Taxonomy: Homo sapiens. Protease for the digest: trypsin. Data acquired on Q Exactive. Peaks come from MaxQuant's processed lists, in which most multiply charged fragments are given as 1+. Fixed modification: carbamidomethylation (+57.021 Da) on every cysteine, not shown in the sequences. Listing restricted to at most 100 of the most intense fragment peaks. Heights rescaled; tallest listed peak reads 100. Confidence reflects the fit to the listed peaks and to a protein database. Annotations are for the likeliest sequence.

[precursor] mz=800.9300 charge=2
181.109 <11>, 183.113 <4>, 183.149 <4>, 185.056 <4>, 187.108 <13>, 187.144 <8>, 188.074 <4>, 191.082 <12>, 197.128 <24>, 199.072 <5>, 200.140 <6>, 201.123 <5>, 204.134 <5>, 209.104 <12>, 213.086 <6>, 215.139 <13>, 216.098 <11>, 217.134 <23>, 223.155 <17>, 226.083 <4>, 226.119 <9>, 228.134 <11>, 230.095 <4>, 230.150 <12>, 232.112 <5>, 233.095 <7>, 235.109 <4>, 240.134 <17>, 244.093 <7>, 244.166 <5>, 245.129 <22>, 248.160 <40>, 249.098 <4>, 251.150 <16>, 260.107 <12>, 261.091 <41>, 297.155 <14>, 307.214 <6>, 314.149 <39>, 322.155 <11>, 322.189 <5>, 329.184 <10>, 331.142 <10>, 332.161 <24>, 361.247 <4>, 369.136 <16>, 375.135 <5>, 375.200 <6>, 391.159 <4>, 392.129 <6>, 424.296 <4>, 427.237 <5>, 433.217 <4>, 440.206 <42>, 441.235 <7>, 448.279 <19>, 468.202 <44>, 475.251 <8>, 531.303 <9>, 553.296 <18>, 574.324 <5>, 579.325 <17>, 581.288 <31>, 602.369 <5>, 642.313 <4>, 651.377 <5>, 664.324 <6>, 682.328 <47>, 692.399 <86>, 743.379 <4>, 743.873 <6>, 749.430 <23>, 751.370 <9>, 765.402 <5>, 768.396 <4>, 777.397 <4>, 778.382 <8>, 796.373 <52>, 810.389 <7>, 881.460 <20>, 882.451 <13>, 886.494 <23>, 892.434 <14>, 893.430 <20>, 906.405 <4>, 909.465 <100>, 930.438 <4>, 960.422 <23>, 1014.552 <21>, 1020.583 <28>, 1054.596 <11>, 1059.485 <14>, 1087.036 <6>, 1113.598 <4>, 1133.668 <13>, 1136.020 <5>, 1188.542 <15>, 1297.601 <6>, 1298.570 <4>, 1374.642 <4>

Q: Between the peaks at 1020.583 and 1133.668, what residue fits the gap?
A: The spacing comes out at 113.085. That corresponds to leucine or isoleucine (L/I), residue mass 113.084.

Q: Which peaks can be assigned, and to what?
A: 248.160: y2+ | 361.247: y3+ | 448.279: y4+ | 692.399: y6+ | 1020.583: y9+ | 1133.668: y10+ | 260.107: b2+ | 331.142: b3+ | 468.202: b4+ | 581.288: b5+ | 682.328: b6+ | 796.373: b7+ | 909.465: b8+ | 230.150: y2-H2O+ | 664.324: b6-H2O+ | 892.434: b8-NH3+ | 232.112: a2+ | 440.206: a4+ | 553.296: a5+ | 314.149: internal PFS-H2O | 322.189: internal AHI | 329.184: internal ITN | 332.161: internal PFS | 369.136: internal CAH

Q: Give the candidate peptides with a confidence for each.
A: VCAHITNIPFSITK
P(correct): 0.99

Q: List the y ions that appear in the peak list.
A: y2, y3, y4, y6, y9 and y10.

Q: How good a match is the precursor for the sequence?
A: Compared with the calculated m/z (800.9294), the error amounts to +0.7 ppm.

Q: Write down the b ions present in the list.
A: b2, b3, b4, b5, b6, b7 and b8.

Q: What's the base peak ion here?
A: m/z 909.465 is identified as b8+, representing the first 8 residues (VCAHITNI), charge 1+.